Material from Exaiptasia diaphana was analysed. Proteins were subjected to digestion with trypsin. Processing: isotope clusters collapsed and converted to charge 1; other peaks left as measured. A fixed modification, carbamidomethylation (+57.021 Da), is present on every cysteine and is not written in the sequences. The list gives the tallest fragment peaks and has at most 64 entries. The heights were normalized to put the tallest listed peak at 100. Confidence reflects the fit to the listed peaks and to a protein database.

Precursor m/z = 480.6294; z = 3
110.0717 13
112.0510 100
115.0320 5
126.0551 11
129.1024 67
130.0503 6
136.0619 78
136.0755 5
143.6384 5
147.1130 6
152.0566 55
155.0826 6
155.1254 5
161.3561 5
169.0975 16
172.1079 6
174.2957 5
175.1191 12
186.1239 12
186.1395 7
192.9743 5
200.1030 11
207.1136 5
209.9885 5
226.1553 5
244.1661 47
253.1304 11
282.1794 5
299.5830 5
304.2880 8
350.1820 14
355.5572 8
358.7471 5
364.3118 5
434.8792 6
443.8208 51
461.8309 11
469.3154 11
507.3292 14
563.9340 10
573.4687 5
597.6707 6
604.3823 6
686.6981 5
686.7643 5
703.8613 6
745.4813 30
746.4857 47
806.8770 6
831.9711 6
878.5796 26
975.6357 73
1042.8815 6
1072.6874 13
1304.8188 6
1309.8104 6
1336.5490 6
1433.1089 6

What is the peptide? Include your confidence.
- QAAPPPPALKPKPK, probability 99%

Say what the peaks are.
y9 at 975.6357; y1-H2O at 129.1024; y2 at 244.1661; y8 at 878.5796; b4-H2O at 350.1820; internal PPALK at 507.3292; y10 at 1072.6874; y4 at 469.3154; b3-H2O at 253.1304; b2 at 200.1030; a2 at 172.1079; y1 at 147.1130; internal PPPALK at 604.3823; y2-H2O at 226.1553; internal PAL at 282.1794

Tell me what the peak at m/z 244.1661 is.
m/z: 244.1661 | Ion: y2 | Description: the last 2 residues (PK), charge 1+